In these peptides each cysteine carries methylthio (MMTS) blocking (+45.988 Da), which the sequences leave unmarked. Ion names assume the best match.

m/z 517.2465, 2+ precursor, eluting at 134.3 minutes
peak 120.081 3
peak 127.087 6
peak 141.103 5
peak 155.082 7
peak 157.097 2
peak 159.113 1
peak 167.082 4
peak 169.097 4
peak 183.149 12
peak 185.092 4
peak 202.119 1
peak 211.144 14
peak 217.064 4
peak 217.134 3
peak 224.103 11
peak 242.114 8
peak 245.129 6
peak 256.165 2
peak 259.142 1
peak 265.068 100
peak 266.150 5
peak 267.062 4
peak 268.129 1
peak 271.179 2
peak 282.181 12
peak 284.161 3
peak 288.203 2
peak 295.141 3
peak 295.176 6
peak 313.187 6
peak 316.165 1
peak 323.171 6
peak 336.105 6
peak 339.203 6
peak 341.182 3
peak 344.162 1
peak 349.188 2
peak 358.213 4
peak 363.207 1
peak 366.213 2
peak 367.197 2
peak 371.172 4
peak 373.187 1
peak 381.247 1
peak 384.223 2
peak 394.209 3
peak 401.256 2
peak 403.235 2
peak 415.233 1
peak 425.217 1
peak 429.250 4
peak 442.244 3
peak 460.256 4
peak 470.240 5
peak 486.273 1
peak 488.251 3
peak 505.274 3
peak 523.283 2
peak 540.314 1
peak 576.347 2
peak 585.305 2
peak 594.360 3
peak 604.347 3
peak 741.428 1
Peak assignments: {"y2": 265.068, "y3": 336.105, "b2": 155.082, "b3": 242.114, "b4": 341.182, "b5": 488.251, "b6": 585.305, "b3-H2O": 224.103, "b4-H2O": 323.171, "b5-H2O": 470.240, "a2": 127.087, "a4": 313.187, "a5": 460.256, "int(AP-CO)": 141.103, "int(PS-CO)": 157.097, "int(PS-H2O)": 167.082, "int(AP)": 169.097, "int(PL-CO)": 183.149, "int(PS)": 185.092, "int(PL)": 211.144, "int(FP-CO)": 217.134, "int(FP)": 245.129, "int(PSV-H2O)": 266.150, "int(PLA)": 282.181, "int(PSV)": 284.161, "int(FPL)": 358.213, "int(FPLA)": 429.250, "F immonium": 120.081}
Peptide matches:
#1 GPSVFPLAPC | confident, 99%
Formula: C47H72N10O12S2 | Error: +1.1 ppm | Share of listed intensity explained: 76% | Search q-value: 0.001 | Observed mass: 1032.478 Da | Cleavage: one end was not made by the enzyme | Order taken from the database: G1-P2, P9-C10

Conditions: Digestion: trypsin. Mass spectrometer: LTQ Orbitrap Velos. Fragmentation method: HCD.